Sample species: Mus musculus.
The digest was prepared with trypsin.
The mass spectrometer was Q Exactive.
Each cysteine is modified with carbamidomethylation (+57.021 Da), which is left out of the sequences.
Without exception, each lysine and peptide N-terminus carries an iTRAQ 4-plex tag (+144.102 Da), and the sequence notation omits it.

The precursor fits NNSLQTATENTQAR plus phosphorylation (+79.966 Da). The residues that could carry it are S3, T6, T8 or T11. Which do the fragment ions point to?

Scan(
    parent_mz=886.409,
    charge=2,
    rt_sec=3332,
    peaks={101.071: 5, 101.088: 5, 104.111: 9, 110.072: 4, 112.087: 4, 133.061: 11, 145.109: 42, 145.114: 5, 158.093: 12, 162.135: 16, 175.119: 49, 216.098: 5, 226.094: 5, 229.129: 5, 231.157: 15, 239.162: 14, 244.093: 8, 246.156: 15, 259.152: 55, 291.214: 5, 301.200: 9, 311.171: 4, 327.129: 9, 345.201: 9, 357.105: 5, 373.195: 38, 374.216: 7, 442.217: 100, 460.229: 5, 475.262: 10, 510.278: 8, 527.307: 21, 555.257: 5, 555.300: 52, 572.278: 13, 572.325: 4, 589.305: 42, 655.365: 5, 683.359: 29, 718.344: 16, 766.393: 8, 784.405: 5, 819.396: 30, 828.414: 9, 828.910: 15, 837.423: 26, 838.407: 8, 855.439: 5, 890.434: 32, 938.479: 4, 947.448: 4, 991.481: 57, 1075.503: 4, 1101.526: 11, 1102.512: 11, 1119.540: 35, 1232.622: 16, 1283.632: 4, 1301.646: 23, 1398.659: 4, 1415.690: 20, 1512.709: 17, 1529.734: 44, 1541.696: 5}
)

A fit to y9 at 991.481, y10 at 1119.540 and y11 at 1232.622 is obtained with S3 and not with T6. Checked against y8 at 890.434, y9 at 991.481 and y10 at 1119.540: S3 fits, no fit for T8. On the basis of y5 at 589.305, y9 at 991.481 and y10 at 1119.540, the site that fits is S3, not T11. The site of modification is S3; the peptide is NNS[Phospho]LQTATENTQAR.

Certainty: very high, 99%
What each peak is: y1 at 175.119 | y2 at 246.156 | y3 at 374.216 | y4 at 475.262 | y5 at 589.305 | y6 at 718.344 | y7 at 819.396 | y8 at 890.434 | y9 at 991.481 | y10 at 1119.540 | y11 at 1232.622 | b1 at 259.152 | b2 at 373.195 | y1-NH3 at 158.093 | y2-NH3 at 229.129 | y5-NH3 at 572.278 | y10-H2O at 1101.526 | y10-NH3 at 1102.512 | y12-H3PO4 at 1301.646 | y13-H3PO4 at 1415.690 | b3-H3PO4 at 442.217 | b4-H3PO4 at 555.300 | b5-H3PO4 at 683.359 | b6-H3PO4 at 784.405 | b7-H3PO4 at 855.439 | a1 at 231.157 | a2 at 345.201 | parent-H3PO4++ at 837.423 | int. NT at 216.098 | int. EN at 244.093 | immonium Q at 101.071 | immonium R-NH3 at 112.087 | intact tag at 145.109